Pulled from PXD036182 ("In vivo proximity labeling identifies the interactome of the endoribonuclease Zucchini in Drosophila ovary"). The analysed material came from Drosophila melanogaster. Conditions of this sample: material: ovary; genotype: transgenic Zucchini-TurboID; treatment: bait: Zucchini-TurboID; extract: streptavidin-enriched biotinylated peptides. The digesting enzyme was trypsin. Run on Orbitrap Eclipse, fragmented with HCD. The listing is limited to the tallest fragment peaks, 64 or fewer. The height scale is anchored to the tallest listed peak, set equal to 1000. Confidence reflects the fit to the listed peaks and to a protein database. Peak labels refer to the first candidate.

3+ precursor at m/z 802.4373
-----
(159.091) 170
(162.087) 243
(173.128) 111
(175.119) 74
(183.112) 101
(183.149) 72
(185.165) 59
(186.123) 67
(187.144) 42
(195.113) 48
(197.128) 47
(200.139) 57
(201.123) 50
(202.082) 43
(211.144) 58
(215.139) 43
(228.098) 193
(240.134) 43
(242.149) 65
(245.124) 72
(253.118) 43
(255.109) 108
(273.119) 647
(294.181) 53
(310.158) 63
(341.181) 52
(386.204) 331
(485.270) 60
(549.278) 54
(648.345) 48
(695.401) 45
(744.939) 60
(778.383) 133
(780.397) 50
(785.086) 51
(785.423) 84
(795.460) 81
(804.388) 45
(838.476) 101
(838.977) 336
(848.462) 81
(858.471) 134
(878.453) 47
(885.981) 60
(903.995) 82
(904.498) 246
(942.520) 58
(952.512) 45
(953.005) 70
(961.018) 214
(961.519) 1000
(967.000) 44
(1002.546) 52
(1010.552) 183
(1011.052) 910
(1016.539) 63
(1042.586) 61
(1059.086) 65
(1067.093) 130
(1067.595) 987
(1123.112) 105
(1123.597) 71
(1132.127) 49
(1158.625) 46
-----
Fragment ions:
175.12,y1
245.12,a2
255.11,b2-H2O
273.12,b2
386.20,b3
485.27,b4
549.28,y4
648.35,y5
838.48,y15 2+
848.46,y7
904.00,y16 2+
952.51,y17-NH3 2+
953.01,y17-NH3 2+ isotope
961.02,y17 2+
1010.55,b18 2+
1067.09,y19 2+
Call: [Carbamidomethyl]-SQLVNMSTVLTRAVSIVYPNR
Estimated probability: 0.65
Measured neutral mass: 2404.290 Da